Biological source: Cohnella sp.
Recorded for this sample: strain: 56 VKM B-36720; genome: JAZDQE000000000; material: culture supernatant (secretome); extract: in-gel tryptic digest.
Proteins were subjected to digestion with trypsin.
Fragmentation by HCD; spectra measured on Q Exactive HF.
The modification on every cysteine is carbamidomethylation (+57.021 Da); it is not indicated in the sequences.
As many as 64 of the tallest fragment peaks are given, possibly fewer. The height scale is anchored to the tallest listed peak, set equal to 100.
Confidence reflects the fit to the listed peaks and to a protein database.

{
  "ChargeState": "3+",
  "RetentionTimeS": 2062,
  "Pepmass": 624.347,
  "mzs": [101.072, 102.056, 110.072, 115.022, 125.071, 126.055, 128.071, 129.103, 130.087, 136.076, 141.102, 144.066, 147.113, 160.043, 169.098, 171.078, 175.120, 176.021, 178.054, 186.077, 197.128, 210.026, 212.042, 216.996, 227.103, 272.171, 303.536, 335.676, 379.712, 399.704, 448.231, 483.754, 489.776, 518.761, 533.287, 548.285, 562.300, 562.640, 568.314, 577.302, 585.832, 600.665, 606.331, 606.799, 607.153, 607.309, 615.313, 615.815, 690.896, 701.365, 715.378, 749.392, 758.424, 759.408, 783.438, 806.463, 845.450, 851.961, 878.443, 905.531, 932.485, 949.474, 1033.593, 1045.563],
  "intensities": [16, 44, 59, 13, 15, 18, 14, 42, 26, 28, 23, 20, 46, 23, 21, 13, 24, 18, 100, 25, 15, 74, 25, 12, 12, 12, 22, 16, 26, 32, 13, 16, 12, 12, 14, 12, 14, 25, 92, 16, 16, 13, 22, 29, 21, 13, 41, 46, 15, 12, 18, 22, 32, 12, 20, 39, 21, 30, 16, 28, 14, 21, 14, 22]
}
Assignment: APHGQPLHQVTVTSGTLK
Estimated probability: 90%
Modifications: none | Calculated monoisotopic mass: 1870.0061 Da | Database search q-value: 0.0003 | Observed mass: 1870.019 Da | Order not fixed by the main ion series: G4-Q5, P6-L7, T11-L17
Fragment ions: 101.072: immonium Q, 110.072: immonium H, 129.103: y(1)-H2O, 130.087: y(1)-NH3, 141.102: a(2), 147.113: y(1), 169.098: b(2), 483.754: b(9) 2+, 533.287: b(10) 2+, 568.314: y(16) 3+, 585.832: y(11) 2+, 600.665: y(17) 3+, 690.896: y(13) 2+, 701.365: b(7), 783.438: y(15) 2+, 806.463: y(8), 851.961: y(16) 2+, 905.531: y(9), 949.474: b(9)-NH3, 1033.593: y(10)